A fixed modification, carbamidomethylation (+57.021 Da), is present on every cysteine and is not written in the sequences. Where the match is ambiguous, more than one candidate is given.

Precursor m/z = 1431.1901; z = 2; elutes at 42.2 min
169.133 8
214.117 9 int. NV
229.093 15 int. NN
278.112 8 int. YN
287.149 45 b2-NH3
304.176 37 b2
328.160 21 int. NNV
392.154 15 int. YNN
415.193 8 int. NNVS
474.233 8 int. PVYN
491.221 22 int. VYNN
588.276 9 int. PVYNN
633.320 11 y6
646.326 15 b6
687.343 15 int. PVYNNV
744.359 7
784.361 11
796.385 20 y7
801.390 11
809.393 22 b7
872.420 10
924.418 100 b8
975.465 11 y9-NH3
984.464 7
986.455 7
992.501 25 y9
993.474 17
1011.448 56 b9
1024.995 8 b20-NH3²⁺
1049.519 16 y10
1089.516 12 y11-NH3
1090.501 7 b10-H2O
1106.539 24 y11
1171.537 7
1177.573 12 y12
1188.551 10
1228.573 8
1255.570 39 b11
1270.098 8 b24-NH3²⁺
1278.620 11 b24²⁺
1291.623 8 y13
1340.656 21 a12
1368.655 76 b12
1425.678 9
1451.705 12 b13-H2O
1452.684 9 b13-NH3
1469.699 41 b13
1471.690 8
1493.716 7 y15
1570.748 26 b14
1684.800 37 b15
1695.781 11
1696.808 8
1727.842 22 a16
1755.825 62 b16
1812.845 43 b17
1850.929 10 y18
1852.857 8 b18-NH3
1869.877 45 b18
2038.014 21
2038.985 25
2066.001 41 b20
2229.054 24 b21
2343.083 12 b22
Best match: FRPSSAYDSPFLTTNAGGPVYNNVSSL
Chance of being right: 99%
PTMs: none
Precursor mass error: -0.4 ppm
Explained intensity: 86%
Backbone bonds with an ion: 17 of 26
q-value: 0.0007
Precursor neutral mass: 2860.366 Da

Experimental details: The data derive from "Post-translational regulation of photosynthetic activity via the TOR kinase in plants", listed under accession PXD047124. This sample is of Nicotiana benthamiana origin. Sample conditions: material: leaf; treatment: vehicle (DMSO). For digestion, trypsin was used. Fragmentation: HCD; instrument: Q Exactive.